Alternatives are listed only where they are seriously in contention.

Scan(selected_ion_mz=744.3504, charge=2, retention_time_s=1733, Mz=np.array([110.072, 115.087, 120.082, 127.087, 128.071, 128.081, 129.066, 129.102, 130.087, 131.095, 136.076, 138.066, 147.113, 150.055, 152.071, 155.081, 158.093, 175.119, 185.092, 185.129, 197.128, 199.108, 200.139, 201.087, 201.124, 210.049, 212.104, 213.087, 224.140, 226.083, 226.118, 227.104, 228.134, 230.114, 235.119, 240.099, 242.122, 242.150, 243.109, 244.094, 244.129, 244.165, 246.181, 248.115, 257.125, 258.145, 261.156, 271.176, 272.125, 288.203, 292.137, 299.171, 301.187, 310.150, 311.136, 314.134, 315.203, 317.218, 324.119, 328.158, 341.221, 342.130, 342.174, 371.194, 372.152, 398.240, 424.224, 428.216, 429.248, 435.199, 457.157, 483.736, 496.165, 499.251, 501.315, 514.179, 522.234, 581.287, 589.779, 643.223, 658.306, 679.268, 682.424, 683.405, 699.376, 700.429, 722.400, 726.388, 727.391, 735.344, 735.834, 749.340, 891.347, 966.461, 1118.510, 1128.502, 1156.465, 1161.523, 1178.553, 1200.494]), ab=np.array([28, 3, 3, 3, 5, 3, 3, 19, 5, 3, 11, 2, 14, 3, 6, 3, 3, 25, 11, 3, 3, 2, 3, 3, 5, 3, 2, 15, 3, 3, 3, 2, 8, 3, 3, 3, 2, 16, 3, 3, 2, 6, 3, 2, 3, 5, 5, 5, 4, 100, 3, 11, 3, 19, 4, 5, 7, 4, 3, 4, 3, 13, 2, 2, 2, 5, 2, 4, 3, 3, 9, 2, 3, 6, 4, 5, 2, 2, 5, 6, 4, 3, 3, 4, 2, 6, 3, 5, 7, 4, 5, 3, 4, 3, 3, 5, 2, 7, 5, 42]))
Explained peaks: 288.203 = y2; 1200.494 = b10; 110.072 = H immonium; 175.119 = y1; 310.150 = b3; 213.087 = internal-PD; 342.130 = internal-PDE; 136.076 = Y immonium; 185.092 = internal-PD-CO; 457.157 = internal-PDED; 1161.523 = y9-NH3; 271.176 = y2-NH3; 589.779 = y9++; 735.834 = precursor-NH3++; 1178.553 = y9; 658.306 = y10++; 735.344 = precursor-H2O++; 155.081 = b2-H2O; 324.119 = internal-PDE-H2O; 722.400 = y5; 292.137 = b3-H2O; 158.093 = y1-NH3; 435.199 = internal-DRY; 235.119 = internal-HP; 966.461 = y7; 522.234 = b5; 483.736 = y7++
First choice: TAHPDEDRYDIR
ID confidence: fairly confident
Competing matches: none found
Mods: none
Molecular formula: C62H94N20O23
Monoisotopic mass: 1486.6801 Da
Precursor error: +4.1 ppm
Bond coverage: 6 of 11
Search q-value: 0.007
Protein match: RING-type E3 ubiquitin transferase (znf-598, A0A5K1ICF1)
Protein positions: 154-165
Taxon: Caenorhabditis elegans
Measured neutral mass: 1486.686 Da

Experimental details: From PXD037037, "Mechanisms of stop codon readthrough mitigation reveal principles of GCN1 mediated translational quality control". Species listed for the study: Caenorhabditis elegans and Homo sapiens. The proteins were cleaved with trypsin. The peptide ions were fragmented by HCD; the mass spectrometer was Q Exactive HF.